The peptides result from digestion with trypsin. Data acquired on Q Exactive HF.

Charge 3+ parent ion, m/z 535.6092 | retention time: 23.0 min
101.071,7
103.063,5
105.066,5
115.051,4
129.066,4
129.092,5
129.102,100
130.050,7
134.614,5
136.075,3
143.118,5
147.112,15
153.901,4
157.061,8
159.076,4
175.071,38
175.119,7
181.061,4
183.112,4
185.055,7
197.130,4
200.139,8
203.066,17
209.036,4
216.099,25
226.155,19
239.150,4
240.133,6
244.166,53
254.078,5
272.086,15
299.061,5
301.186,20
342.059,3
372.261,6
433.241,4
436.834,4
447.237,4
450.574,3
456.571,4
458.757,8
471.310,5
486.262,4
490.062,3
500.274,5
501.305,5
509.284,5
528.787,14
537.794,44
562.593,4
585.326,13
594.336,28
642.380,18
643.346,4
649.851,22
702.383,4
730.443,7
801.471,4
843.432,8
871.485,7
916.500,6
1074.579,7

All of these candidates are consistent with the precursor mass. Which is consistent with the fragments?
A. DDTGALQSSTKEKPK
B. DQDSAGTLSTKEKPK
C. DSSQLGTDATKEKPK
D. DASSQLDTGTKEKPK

Option C.

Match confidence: high
Fragment ions:
- imm. Q, 101.07
- y1-H2O, 129.10
- y1, 147.11
- internal GT, 159.08
- a2, 175.07
- b2-H2O, 185.06
- b2, 203.07
- internal SQ, 216.10
- y2-H2O, 226.16
- y2, 244.17
- b3-H2O, 272.09
- internal ATK, 301.19
- y3, 372.26
- y8++, 458.76
- y9-H2O++, 500.27
- y4, 501.31
- y9++, 509.28
- y10-H2O++, 528.79
- y10++, 537.79
- y11-H2O++, 585.33
- y11++, 594.34
- y12-NH3++, 649.85
- y6, 730.44
- y7, 801.47
- y8, 916.50
- y10, 1074.58